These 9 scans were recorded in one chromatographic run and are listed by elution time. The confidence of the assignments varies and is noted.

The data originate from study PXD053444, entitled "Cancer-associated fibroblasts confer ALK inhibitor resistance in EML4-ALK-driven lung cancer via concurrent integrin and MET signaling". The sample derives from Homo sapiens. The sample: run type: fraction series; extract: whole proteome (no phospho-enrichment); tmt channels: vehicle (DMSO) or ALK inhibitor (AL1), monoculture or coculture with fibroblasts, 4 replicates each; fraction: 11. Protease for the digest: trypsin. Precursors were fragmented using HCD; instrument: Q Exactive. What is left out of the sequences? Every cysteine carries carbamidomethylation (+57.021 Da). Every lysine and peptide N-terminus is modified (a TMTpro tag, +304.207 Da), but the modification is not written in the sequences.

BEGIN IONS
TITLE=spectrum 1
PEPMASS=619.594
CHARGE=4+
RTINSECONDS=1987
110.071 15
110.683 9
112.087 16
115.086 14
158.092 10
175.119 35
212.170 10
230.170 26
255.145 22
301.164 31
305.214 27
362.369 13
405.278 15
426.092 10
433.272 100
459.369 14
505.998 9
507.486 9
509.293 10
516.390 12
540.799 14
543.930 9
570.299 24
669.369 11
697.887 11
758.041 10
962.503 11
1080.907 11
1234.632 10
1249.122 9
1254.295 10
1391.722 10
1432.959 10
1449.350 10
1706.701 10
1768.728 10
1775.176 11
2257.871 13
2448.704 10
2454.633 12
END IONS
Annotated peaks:
m/z 175.119: y1 +R
m/z 570.299: y6
m/z 669.369: y7 +V
m/z 540.799: y11^2+
m/z 433.272: b1 +Q
m/z 697.887: b11^2+
m/z 158.092: y1-NH3
m/z 255.145: y2-NH3
m/z 405.278: a1
m/z 112.087: Imm-R-NH3
m/z 305.214: cleaved tag
Shortlist:
1) QPPTAAGRPVDASPRVPGGSPR via the M+1 peak | 90%
Elemental formula: C100[13C]7H177N33[15N]2O32
Intensity explained: 45%
Cleavages seen: 5 of 21
Source protein: Cytoplasmic dynein 1 light intermediate chain 1 (DYNC1LI1, Q9Y6G9)

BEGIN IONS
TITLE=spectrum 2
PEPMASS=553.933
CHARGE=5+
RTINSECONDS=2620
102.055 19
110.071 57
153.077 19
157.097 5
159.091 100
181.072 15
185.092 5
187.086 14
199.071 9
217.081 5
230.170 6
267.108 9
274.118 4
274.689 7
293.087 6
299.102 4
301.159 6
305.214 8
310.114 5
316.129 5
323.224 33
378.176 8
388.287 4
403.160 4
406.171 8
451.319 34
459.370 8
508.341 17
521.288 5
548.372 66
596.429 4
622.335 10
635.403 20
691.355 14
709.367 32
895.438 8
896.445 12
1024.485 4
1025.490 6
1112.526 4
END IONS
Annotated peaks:
m/z 451.319: y1 +K
m/z 521.288: b2 +SE
m/z 622.335: b3 +T
m/z 709.367: b4 +S
m/z 895.438: b5 +W
m/z 1024.485: b6 +E
m/z 691.355: b4-H2O
m/z 403.160: internal SWE
m/z 102.055: Imm-E
m/z 159.091: Imm-W
m/z 305.214: cleaved tag
m/z 896.445: b5 iso1
m/z 1025.490: b6 iso1
Shortlist:
1) SETSWESPKQIKK via the M+1 peak | 99%
Elemental formula: C100[13C]28H210N22[15N]8O35
Intensity explained: 42%
Cleavages seen: 6 of 12
Source protein: Protein LYRIC (MTDH, Q86UE4)

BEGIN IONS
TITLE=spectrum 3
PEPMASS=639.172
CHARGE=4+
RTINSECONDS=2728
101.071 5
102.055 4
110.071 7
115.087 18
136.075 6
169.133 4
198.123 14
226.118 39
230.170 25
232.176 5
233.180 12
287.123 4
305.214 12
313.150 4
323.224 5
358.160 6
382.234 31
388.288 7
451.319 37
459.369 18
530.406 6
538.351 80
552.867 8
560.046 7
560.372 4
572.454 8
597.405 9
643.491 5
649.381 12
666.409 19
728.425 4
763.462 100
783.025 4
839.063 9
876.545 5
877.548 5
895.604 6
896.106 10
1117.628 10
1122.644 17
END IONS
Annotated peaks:
m/z 451.319: y1 +K
m/z 538.351: y2 +S
m/z 666.409: y3 +Q
m/z 763.462: y4 +P
m/z 382.234: y4^2+
m/z 876.545: y5 +L
m/z 839.063: b7^2+
m/z 895.604: b8^2+ +L
m/z 597.405: b8^3+
m/z 649.381: y3-NH3
m/z 198.123: internal PQ-CO
m/z 226.118: internal PQ
m/z 313.150: internal PQS
m/z 101.071: Imm-Q
m/z 305.214: cleaved tag
m/z 877.548: y5 iso1
m/z 896.106: b8^2+ iso1
Shortlist:
1) KKPTPVLLPQSK via the M+1 peak | 90%
Elemental formula: C94[13C]28H210N20[15N]8O28
Intensity explained: 67%
Cleavages seen: 5 of 11
Source protein: Translocation protein SEC63 homolog (SEC63, Q9UGP8)

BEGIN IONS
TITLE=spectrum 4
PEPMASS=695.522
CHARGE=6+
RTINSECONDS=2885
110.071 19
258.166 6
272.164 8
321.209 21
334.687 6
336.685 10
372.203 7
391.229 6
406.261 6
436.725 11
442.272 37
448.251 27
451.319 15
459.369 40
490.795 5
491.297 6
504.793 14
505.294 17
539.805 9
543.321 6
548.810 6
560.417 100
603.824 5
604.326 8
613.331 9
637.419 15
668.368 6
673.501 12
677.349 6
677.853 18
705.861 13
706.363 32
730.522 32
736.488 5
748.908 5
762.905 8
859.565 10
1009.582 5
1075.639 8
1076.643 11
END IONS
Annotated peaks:
m/z 451.319: y1 +K
m/z 637.419: y3 +SV
m/z 736.488: y4 +V
m/z 1075.639: y7 +THT
m/z 406.261: b1 +T
m/z 543.321: b2 +H
m/z 272.164: b2^2+
m/z 336.685: b3^2+ +E
m/z 372.203: b4^2+ +A
m/z 436.725: b5^2+ +E
m/z 110.071: Imm-H
m/z 1076.643: y7 iso1
Shortlist:
1) THEAEIVEGENHTYCIRFVPAEM(ox)GTHTVSVK via the M+2 peak | 70%
2) THEAEIVEGENHTYCIRFVP(ox)AEMGTHTVSVK via the M+2 peak | 10%
Source protein: Filamin-A (FLNA, P21333)

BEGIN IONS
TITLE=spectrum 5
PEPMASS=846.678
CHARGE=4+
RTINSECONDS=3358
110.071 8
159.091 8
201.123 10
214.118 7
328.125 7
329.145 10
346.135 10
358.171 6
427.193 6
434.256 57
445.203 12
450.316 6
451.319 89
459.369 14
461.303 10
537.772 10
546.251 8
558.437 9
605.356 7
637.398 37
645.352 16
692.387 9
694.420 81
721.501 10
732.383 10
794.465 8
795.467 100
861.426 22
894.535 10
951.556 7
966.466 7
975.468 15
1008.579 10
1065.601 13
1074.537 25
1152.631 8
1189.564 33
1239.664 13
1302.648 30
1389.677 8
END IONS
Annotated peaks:
m/z 434.256: b1 +E
m/z 645.352: b3 +PN
m/z 732.383: b4 +S
m/z 861.426: b5 +E
m/z 975.468: b6 +N
m/z 1074.537: b7 +V
m/z 1189.564: b8 +D
m/z 1302.648: b9 +I
m/z 1389.677: b10 +S
m/z 214.118: internal GGV
m/z 329.145: internal NVD
m/z 159.091: Imm-W
Shortlist:
1) EPNSENVDISSGGGVTGWKSKCC via the M+3 peak | 90%
Elemental formula: C124[13C]21H233N33[15N]6O48S2
Intensity explained: 31%
Cleavages seen: 9 of 22
Source protein: Ras-related protein Rab-10 (RAB10, P61026)

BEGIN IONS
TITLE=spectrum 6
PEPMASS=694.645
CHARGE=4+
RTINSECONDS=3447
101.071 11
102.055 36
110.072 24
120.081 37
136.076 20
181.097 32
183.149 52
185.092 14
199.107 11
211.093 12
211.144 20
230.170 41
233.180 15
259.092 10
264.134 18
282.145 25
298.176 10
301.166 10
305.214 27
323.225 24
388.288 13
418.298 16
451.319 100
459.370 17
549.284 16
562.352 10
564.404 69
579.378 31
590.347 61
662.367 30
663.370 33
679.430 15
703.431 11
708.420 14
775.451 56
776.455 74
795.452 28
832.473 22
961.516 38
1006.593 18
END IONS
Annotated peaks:
m/z 451.319: y1 +K
m/z 564.404: y2 +L
m/z 679.430: y3 +D
m/z 418.298: b1 +L
m/z 590.347: b3 +GD
m/z 703.431: b4 +L
m/z 832.473: b5 +E
m/z 961.516: b6 +E
m/z 562.352: a3
m/z 298.176: internal LPS
m/z 102.055: Imm-E
m/z 305.214: cleaved tag
Shortlist:
1) LGDLEEAPERERLPSVDLK via the M+1 peak | 90%
Elemental formula: C109[13C]14H206N28[15N]4O39
Intensity explained: 37%
Cleavages seen: 8 of 18
Source protein: Sodium-dependent phosphate transporter 1 (SLC20A1, Q8WUM9)

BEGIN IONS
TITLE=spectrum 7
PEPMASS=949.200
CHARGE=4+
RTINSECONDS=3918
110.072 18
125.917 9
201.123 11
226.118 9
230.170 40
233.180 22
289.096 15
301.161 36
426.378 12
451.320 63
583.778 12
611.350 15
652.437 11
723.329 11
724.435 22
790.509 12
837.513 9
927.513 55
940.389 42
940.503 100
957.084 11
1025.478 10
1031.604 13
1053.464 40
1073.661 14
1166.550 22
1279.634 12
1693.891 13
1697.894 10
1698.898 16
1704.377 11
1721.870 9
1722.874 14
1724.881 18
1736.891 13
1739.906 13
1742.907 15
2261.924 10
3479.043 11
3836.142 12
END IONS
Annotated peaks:
m/z 451.320: y1 +K
m/z 611.350: y2 +C
m/z 724.435: y3 +L
m/z 837.513: y4 +I
m/z 1031.604: y6 +GH
m/z 1736.891: y12
m/z 723.329: b3 +CEE
m/z 940.389: b5 +CG
m/z 1053.464: b6 +L
m/z 1166.550: b7 +L
m/z 1279.634: b8 +L
m/z 1025.478: a6
m/z 110.072: Imm-H
Shortlist:
1) CEECGLLLSSEGECQGCYPLDGHILCK via the M+1 peak | 90%
Elemental formula: C146[13C]14H256N38[15N]4O53S5
Intensity explained: 36%
Cleavages seen: 11 of 26
Source protein: Thyroid receptor-interacting protein 6 (TRIP6, Q15654)

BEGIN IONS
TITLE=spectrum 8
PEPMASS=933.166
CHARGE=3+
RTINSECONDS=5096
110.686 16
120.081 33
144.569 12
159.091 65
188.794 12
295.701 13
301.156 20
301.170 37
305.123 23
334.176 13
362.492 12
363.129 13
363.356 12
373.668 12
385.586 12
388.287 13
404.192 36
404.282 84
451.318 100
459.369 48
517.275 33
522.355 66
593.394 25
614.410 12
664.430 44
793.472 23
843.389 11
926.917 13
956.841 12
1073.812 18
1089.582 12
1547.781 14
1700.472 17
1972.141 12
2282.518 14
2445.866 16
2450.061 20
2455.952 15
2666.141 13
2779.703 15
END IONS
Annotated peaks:
m/z 451.318: y1 +K
m/z 522.355: y2 +A
m/z 593.394: y3 +A
m/z 664.430: y4 +A
m/z 793.472: y5 +E
m/z 404.282: b1 +V
m/z 159.091: Imm-W
Shortlist:
1) VPLEDTETDELWASLEAAAK via the M+1 peak | 90%
Elemental formula: C112[13C]14H200N24[15N]4O42
Intensity explained: 41%
Cleavages seen: 6 of 19
Source protein: WD repeat-containing protein 74 (WDR74, Q6RFH5)

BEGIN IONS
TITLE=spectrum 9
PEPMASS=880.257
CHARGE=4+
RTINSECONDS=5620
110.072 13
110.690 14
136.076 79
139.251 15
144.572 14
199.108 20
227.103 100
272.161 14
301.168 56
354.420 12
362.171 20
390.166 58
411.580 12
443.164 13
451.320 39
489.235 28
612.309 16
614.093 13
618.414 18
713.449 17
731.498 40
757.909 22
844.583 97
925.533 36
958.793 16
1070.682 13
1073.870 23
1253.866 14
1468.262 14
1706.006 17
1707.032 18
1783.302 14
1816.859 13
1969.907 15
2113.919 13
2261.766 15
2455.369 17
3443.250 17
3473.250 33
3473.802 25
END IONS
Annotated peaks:
m/z 451.320: y1 +K
m/z 713.449: y3 +YV
m/z 925.533: y5 +PD
m/z 618.414: b3 +LLS
m/z 731.498: b4 +L
m/z 844.583: b5 +L
m/z 1070.682: b7 +PE
m/z 362.171: internal PYT
m/z 390.166: internal PEY
m/z 489.235: internal PEYV
m/z 612.309: internal PYTIH
m/z 110.072: Imm-H
m/z 136.076: Imm-Y
Shortlist:
1) LLSLLPEYVVPYTIHLLAHDPDYVK via the M+1 peak | 90%
Elemental formula: C156[13C]14H264N32[15N]4O43
Intensity explained: 45%
Cleavages seen: 7 of 24
Source protein: Sister chromatid cohesion protein PDS5 homolog B (PDS5B, Q9NTI5)